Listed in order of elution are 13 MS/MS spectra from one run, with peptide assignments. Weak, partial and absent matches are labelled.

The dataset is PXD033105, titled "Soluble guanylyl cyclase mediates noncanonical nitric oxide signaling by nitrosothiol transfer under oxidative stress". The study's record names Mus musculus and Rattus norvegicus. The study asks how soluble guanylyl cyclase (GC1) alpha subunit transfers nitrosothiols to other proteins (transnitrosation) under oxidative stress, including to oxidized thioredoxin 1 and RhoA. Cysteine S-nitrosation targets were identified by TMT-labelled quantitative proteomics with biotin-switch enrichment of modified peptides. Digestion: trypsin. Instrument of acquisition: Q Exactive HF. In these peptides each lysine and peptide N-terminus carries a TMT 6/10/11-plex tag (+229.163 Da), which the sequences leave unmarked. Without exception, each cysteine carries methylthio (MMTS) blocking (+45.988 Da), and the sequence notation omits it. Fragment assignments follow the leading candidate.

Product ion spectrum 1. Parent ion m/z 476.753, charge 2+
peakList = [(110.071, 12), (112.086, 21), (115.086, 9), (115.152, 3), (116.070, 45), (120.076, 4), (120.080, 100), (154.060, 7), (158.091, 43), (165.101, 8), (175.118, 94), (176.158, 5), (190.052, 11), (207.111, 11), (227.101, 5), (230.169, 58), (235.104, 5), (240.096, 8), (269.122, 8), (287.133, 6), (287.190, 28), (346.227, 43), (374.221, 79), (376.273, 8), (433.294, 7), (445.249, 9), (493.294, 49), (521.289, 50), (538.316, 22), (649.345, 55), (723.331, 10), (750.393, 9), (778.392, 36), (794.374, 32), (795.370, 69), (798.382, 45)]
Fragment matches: none made
Sequences that fit: no confident match

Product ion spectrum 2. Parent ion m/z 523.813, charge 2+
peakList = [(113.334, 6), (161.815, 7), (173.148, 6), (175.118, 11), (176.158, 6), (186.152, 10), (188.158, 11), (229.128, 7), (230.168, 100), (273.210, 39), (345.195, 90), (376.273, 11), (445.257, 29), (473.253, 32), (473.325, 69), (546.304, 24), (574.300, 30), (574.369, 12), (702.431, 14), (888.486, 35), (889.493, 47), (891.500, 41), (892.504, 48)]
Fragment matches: none made
Sequences that fit: no reliable match

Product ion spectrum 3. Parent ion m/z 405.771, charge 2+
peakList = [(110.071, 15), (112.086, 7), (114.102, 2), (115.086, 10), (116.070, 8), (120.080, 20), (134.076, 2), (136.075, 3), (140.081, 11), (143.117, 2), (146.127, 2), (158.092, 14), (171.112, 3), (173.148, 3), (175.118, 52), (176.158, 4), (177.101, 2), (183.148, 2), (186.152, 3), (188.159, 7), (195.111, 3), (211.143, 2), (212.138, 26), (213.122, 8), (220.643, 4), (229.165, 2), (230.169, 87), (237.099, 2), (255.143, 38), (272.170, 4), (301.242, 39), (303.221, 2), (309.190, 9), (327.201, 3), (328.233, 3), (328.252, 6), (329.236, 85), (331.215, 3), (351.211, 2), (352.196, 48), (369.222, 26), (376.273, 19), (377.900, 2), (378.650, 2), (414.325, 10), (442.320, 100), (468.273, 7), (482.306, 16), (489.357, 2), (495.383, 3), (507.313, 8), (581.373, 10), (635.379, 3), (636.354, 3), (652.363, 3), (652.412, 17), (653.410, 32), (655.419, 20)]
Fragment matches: none made
Sequences that fit: unknown

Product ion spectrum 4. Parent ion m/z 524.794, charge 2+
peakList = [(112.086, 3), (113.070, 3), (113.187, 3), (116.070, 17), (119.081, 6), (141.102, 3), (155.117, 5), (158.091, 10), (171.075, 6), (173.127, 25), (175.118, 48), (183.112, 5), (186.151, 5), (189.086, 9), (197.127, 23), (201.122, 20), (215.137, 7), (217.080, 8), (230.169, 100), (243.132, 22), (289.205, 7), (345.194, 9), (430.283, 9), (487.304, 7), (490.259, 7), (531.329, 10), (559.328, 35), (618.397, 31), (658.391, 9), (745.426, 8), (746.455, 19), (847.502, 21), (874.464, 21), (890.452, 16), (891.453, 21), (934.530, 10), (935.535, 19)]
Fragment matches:
mz,ion
175.118,y1 +R
490.259,y4 +VSE
430.283,b2 +SL
559.328,b3 +E
658.391,b4 +V
745.426,b5 +S
874.464,b6 +E
158.091,y1-NH3
289.205,a1
531.329,a3
112.086,Imm-R-NH3
230.169,cleaved tag
Sequences that fit: {"SLEVSER": "fair"}

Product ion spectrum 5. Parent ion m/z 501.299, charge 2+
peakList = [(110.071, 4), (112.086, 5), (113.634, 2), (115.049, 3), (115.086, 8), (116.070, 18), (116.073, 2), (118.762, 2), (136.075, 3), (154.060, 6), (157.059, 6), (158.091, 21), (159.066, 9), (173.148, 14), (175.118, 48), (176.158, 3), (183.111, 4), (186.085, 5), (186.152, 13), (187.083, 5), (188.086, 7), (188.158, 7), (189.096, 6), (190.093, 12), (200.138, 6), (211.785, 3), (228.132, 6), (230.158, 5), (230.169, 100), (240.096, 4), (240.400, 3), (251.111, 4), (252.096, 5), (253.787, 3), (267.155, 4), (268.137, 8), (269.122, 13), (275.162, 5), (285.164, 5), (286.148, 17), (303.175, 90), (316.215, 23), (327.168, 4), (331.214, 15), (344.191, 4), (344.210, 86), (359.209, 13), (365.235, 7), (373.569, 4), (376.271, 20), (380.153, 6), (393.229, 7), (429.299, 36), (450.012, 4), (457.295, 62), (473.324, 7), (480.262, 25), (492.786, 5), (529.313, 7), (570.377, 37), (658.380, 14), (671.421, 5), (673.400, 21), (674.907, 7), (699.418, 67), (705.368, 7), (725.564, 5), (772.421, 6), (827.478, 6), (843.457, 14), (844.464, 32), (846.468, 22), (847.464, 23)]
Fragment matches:
mz,ion
175.118,y1 +R
303.175,y2 +Q
658.380,y5 +LIE
344.210,b2 +GG
457.295,b3 +L
570.377,b4 +I
699.418,b5 +E
827.478,b6 +Q
158.091,y1-NH3
285.164,y2-H2O
286.148,y2-NH3
316.215,a2
429.299,a3
671.421,a5
492.786,parent-NH3²⁺
112.086,Imm-R-NH3
230.169,cleaved tag
Sequences that fit: {"GGLIEQR": "speculative"}

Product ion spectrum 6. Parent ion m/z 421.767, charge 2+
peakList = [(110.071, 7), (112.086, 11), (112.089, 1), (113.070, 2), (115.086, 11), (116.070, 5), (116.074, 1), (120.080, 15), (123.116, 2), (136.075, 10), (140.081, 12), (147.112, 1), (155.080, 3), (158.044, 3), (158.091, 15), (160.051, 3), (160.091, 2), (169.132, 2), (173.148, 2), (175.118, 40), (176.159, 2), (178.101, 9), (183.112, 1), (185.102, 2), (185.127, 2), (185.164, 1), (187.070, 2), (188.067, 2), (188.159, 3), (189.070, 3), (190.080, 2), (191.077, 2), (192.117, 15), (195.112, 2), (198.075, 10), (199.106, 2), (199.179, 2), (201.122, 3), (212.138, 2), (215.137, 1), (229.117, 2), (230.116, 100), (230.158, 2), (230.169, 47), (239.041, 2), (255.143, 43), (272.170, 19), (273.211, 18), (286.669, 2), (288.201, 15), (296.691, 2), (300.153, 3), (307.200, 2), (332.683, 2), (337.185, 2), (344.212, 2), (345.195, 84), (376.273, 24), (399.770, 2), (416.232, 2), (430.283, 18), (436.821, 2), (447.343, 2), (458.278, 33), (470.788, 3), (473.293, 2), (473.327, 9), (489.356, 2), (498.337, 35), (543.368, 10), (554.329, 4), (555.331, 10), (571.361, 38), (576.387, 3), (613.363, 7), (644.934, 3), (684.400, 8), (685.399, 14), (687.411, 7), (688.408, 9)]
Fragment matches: none made
Sequences that fit: unassigned

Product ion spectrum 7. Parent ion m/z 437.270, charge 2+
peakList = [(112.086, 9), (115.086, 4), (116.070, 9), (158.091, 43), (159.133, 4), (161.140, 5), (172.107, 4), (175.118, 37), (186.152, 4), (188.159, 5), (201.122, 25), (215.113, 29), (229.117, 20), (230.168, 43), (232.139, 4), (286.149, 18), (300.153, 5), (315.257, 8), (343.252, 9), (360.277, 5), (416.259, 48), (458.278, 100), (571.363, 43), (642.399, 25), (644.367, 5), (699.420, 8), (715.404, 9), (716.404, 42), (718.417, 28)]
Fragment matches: none made
Sequences that fit: no confident match

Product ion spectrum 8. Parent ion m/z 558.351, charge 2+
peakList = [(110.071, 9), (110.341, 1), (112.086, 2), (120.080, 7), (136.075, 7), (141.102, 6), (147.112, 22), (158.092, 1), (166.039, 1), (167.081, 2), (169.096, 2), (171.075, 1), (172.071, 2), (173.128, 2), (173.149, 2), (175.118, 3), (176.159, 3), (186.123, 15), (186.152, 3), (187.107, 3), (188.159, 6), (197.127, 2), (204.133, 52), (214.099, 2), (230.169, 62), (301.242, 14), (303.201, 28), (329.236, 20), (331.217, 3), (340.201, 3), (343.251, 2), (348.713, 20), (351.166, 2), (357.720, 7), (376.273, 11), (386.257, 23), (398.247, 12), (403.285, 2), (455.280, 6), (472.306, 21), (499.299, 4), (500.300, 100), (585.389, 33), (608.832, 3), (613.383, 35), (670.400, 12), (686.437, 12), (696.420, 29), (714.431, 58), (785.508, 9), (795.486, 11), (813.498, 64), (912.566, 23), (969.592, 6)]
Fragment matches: none made
Sequences that fit: unidentified

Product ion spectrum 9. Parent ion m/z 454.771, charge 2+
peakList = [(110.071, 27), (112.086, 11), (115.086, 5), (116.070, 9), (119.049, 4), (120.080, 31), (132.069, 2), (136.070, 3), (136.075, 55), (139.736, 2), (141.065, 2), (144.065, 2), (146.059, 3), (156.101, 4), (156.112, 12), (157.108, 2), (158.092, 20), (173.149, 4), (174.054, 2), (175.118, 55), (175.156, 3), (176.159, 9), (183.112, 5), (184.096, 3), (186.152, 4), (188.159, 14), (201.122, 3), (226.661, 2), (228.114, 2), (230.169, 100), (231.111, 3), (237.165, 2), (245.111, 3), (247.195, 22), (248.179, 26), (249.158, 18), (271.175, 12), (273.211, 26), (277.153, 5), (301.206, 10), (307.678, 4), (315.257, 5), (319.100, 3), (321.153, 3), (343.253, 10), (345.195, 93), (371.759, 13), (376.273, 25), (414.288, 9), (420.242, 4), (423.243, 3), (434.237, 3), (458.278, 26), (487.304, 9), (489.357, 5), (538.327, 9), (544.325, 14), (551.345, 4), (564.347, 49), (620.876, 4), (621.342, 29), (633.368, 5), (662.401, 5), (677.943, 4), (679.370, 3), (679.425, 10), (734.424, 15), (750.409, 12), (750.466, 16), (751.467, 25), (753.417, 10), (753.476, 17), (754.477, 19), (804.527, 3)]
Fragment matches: none made
Sequences that fit: no reliable match

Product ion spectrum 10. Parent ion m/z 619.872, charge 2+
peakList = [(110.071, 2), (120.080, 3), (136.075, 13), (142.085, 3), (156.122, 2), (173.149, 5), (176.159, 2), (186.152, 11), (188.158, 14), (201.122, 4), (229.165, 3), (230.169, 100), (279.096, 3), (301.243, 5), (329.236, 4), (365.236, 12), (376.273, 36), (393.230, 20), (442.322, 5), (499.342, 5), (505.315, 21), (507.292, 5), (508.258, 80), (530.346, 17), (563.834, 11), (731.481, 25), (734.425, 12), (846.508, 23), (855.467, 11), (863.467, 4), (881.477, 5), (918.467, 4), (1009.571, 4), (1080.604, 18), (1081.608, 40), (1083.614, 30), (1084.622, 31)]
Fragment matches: none made
Sequences that fit: no reliable match

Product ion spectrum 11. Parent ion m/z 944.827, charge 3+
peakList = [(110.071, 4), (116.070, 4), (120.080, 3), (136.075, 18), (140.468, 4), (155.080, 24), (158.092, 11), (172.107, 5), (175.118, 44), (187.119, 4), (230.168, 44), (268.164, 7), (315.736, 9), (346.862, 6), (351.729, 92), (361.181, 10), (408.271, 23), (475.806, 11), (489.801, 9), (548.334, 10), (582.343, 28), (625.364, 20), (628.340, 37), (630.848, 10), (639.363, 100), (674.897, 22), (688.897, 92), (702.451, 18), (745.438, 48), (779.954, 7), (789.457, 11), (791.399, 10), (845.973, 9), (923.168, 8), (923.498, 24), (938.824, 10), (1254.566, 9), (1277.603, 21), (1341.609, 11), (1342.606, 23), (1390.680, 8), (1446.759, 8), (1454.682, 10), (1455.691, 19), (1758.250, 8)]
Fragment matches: none made
Sequences that fit: not identified

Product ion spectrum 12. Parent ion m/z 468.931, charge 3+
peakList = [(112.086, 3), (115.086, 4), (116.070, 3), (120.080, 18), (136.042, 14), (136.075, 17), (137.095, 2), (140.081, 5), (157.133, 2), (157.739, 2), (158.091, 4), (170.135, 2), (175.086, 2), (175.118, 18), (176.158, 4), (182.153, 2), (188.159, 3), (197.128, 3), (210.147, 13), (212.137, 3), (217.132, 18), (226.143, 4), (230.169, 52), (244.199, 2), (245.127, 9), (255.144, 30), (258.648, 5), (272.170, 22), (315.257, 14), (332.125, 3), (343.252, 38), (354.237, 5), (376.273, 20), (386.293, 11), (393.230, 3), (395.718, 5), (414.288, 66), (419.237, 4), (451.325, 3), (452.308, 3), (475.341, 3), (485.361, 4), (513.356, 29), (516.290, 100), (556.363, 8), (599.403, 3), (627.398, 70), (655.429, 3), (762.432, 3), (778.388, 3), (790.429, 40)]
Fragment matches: none made
Sequences that fit: not identified

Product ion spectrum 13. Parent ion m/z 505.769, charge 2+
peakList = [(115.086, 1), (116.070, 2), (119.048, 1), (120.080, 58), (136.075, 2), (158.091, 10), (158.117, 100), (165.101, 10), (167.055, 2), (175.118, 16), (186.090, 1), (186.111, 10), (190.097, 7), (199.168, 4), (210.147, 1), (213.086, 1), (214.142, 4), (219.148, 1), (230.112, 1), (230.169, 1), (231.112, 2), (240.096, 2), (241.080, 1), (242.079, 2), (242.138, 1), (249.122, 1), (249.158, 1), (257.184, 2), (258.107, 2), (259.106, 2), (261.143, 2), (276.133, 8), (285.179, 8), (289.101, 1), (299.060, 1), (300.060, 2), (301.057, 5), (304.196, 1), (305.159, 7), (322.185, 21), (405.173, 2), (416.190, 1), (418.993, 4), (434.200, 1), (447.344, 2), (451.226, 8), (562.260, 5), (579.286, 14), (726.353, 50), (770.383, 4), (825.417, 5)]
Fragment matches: none made
Sequences that fit: no peptide assigned